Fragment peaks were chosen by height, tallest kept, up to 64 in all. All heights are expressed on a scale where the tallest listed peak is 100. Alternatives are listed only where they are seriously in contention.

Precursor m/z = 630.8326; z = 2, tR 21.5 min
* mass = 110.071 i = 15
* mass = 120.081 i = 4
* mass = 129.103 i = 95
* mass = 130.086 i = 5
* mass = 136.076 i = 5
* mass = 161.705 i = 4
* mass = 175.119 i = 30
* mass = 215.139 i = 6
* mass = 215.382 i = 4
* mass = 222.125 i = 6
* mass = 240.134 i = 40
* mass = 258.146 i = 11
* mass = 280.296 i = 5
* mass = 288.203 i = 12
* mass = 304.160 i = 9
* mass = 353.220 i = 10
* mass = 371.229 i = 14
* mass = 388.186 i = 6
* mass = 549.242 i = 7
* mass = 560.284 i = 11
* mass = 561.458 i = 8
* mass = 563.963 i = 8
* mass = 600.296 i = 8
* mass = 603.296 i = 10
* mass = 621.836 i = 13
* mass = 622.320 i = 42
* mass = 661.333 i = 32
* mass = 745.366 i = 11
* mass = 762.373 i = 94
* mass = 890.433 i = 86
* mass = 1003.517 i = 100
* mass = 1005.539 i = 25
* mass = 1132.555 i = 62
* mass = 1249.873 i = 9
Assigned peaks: 175.12: y1, 304.16: y2, 560.28: y4, 661.33: y5, 762.37: y6, 890.43: y7, 1003.52: y8, 1132.56: y9, 258.15: b2, 371.23: b3, 240.13: b2-H2O, 353.22: b3-H2O, 621.84: p-H2O++, 622.32: p-NH3++
Best match: KEIQTTQQER
Certainty: 0.99
Chemical formula: C51H89N17O20
Error: +2.9 ppm
Matched intensity: 69%
Protein match: Mitotic checkpoint serine/threonine-protein kinase BUB1 beta (BUB1B, O60566)
Residues: 454-463
Species: Homo sapiens
Neutral mass: 1259.651 Da
Order taken from the database: none

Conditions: Organism of origin: Homo sapiens. Acquired with HCD fragmentation.